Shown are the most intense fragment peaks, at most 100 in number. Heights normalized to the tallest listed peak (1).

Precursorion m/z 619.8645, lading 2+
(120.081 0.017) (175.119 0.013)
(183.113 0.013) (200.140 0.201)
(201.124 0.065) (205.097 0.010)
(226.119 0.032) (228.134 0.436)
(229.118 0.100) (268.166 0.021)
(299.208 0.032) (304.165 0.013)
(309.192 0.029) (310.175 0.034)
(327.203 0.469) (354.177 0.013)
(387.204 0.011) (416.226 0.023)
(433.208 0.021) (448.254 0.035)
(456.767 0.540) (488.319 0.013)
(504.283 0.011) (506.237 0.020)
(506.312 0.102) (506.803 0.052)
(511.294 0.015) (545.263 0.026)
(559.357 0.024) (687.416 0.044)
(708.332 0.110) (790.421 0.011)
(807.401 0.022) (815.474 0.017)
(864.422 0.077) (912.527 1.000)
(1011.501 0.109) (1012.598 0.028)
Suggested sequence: NLVPQQATVIR
Confidence: very high
Competing matches: none found
PTMs: none
Precursor error: +0.1 ppm
Share of listed intensity explained: 79%
Neutral mass: 1237.714 Da
Stretches of unproven order: N1-L2, T8-I10
Assignments: 175.119 (y1), 183.113 (internal TV-H2O), 200.140 (a2), 201.124 (internal TV), 226.119 (internal PQ), 228.134 (b2), 299.208 (a3), 309.192 (b3-H2O), 310.175 (b3-NH3), 327.203 (b3), 354.177 (internal PQQ), 448.254 (y8-NH3 2+), 456.767 (y8 2+), 488.319 (y4), 559.357 (y5), 687.416 (y6), 815.474 (y7), 912.527 (y8)

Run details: Fragmentation technique: HCD. The sample consists of synthetic peptides.